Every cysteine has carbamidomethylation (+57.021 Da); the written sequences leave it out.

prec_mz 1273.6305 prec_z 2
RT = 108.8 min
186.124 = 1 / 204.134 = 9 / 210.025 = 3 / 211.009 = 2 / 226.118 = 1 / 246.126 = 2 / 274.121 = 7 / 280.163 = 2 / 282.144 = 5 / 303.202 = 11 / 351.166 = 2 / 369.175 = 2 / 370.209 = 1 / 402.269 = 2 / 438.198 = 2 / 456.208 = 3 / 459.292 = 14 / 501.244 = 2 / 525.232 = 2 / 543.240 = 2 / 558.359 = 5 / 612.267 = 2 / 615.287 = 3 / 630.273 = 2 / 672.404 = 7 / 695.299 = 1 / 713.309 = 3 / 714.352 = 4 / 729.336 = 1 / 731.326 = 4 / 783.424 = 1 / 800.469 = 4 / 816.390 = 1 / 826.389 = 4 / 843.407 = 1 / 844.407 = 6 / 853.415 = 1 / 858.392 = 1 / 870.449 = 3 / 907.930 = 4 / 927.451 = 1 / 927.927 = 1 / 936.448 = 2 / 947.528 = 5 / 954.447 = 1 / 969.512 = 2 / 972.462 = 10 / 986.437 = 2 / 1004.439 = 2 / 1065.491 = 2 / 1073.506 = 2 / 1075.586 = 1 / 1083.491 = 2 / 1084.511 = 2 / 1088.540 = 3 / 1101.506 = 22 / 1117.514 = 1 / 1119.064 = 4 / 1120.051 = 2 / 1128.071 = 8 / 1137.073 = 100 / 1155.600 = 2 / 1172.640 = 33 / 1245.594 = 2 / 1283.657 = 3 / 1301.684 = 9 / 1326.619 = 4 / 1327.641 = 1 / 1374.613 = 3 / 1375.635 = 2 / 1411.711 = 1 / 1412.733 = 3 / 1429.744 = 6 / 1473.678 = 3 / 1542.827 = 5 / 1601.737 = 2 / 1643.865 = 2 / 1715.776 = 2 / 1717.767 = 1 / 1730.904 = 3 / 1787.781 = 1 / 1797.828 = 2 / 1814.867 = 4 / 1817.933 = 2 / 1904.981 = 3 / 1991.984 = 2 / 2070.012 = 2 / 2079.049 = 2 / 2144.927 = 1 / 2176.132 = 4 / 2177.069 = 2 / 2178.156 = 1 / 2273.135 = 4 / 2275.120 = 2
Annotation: 204.134 -> y2, 303.202 -> y3, 402.269 -> y4, 459.292 -> y5, 558.359 -> y6, 672.404 -> y7, 800.469 -> y8, 947.528 -> y9, 1075.586 -> y10, 1172.640 -> y11, 1301.684 -> y12, 1429.744 -> y13, 1542.827 -> y14, 1643.865 -> y15, 1730.904 -> y16, 1817.933 -> y17, 1904.981 -> y18, 1991.984 -> y19, 2079.049 -> y20, 1088.540 -> y21^2+, 2273.135 -> y22, 1137.073 -> y22^2+, 274.121 -> b2, 1004.439 -> b10, 1117.514 -> b11, 1374.613 -> b13, 186.124 -> y2-18, 1155.600 -> y11-17, 1283.657 -> y12-18, 1128.071 -> y22-18^2+, 246.126 -> a2, 226.118 -> internal PQ, 282.144 -> internal PPS, 369.175 -> internal PPSS, 370.209 -> internal NVGV, 456.208 -> internal PPSSS, 501.244 -> internal PQFQ, 543.240 -> internal PPSSSS, 615.287 -> internal PQFQN, 714.352 -> internal PQFQNV
Peptide candidates:
1) LCPPSSSSSTLQEPQFQNVGVVGK | high
Mods: only the fixed ones
Elemental formula: C109H176N30O38S
Theoretical neutral mass: 2545.2483 Da
Cleavages seen: 21 of 23
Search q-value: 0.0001
Protein match: Uncharacterized protein (C3747_31g204, A0A2V2X3S7)
Residues: 97-120
Species: Trypanosoma cruzi
Precursor neutral mass: 2545.246 Da
Order taken from the database: L1-C2, G23-K24

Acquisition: Species in the dataset: Leishmania tarentolae and Trypanosoma cruzi cruzi. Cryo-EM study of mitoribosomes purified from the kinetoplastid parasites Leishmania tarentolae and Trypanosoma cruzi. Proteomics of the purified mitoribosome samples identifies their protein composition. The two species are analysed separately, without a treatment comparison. For digestion, trypsin was used. What were the spectra measured on? Q Exactive.